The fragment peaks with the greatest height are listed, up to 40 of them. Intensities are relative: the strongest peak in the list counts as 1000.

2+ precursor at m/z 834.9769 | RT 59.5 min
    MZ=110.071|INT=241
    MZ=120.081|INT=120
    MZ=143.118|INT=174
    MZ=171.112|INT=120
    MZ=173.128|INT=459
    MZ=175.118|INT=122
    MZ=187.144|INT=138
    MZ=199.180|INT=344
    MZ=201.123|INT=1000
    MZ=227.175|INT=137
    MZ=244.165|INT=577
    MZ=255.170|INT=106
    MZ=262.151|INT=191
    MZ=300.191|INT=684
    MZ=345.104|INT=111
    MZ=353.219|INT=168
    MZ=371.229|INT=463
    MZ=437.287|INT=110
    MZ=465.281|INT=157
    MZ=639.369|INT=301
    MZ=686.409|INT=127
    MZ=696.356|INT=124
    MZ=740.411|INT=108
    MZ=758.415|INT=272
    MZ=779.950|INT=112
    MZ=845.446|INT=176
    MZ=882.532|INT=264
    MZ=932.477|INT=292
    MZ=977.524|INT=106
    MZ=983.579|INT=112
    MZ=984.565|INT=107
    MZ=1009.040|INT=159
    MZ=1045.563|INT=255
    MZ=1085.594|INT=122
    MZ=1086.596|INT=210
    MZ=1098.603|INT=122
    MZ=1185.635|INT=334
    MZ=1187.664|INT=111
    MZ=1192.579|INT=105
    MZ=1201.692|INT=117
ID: SLVALSDTPVTILDPK
Probability correct: 0.99
Mass error: +2.8 ppm; Intensity explained: 59%; Bonds covered: 9 of 15; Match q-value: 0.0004; Termini: one end was not made by the enzyme
Peak annotations: VA-CO internal at 143.118; VA internal at 171.112; a2 at 173.128; IL-CO internal at 199.180; b2 at 201.123; IL internal at 227.175; y2 at 244.165; b3 at 300.191; b4-H2O at 353.219; b4 at 371.229; PVTILD internal at 639.369; y6 at 686.409; y8 at 882.532; y9 at 983.579; y10 at 1098.603; y11 at 1185.635

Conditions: Enzyme: trypsin. Spectra were acquired by HCD fragmentation; the instrument was Q Exactive.